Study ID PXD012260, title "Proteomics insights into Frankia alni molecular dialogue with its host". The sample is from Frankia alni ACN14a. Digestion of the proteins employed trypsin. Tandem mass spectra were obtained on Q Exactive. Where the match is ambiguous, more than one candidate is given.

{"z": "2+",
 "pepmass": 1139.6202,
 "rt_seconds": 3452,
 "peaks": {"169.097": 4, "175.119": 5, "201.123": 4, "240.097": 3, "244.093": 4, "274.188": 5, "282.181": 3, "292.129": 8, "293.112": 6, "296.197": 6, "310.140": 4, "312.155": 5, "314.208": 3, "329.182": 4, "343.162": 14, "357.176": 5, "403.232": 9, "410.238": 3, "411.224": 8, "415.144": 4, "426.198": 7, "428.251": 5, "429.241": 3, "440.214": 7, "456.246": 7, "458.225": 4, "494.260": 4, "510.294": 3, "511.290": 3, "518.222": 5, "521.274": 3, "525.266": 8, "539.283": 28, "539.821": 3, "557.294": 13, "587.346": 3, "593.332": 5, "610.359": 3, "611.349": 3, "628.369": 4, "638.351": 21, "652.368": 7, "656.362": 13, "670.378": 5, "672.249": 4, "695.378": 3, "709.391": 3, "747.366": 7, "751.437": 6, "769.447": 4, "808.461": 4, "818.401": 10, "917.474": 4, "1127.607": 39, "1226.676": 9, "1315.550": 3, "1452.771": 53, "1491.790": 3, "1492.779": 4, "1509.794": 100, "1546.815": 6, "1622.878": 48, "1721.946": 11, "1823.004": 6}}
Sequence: VGADLTVIGPEVPLVAGATDEVR - confident, 99%
Mods: none
Formula: C100H168N26O34
Monoisotopic mass: 2277.2216 Da
Error: +1.9 ppm
Cleavages seen: 14 of 22
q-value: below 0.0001
Source protein: Phosphoribosylamine--glycine ligase (purD, Q0RBA0)
Protein's organism: Frankia alni
Stretches of unproven order: V1-D4, P10-E11, P13-L14, G17-D20
Annotated peaks: 175.12 y1+; 201.12 TV internal; 244.09 GAD internal; 274.19 y2+; 296.20 LTV-H2O internal; 314.21 LTV internal; 343.16 b4+; 357.18 GADL internal; 403.23 y3+; 428.25 a5+; 456.25 b5+; 539.28 b6-H2O+; 557.29 b6+; 628.37 a7+; 638.35 b7-H2O+; 656.36 b7+; 747.37 y7+; 751.44 b8-H2O+; 769.45 b8+; 808.46 b9-H2O+; 818.40 y8+; 917.47 y9+; 1127.61 y11+; 1226.68 y12+; 1452.77 y14+; 1491.79 y15-H2O+; 1492.78 y15-NH3+; 1509.79 y15+; 1622.88 y16+; 1721.95 y17+; 1823.00 y18+